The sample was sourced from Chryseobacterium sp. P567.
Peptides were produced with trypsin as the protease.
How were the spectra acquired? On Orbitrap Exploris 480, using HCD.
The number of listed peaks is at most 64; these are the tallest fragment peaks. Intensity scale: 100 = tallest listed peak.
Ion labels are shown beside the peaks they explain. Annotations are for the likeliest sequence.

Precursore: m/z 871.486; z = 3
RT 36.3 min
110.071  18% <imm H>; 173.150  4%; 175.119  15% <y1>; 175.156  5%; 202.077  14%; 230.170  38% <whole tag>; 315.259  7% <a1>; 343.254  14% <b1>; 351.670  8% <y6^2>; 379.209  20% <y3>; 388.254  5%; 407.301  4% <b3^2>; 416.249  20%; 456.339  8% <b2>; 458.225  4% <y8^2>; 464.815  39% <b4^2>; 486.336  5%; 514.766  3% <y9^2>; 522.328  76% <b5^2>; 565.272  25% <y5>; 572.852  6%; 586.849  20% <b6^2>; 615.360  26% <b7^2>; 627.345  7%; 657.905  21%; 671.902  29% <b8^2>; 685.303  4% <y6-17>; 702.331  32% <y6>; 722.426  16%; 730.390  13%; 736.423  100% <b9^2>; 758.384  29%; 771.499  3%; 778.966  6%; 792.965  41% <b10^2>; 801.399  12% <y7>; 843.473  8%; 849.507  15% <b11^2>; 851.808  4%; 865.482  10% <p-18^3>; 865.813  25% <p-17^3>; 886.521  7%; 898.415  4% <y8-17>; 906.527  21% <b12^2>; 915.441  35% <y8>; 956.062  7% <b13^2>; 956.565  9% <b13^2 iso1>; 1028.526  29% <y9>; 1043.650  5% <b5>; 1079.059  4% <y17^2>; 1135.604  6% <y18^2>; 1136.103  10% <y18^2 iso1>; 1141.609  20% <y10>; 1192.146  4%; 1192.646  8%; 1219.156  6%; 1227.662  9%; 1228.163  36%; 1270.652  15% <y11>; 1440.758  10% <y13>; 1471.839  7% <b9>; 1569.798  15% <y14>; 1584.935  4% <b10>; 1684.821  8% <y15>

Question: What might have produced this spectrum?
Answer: (+229.16)-LLK(+229.16)DDEGLEIINVHGEGFR (confidence 99%)

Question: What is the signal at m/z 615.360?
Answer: It is b7^2 at m/z 615.360: the first 7 residues (LLKDDEG), charge 2+.

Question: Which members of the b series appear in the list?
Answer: b1, b2, b3, b4, b5, b6, b7, b8, b9, b10, b11, b12 and b13.

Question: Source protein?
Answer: DNA-binding response regulator (AOB46_08200, A0A0N0ZXA0, Chryseobacterium indologenes), residues 205 to 223; the same sequence is also encoded elsewhere (other genes: 1).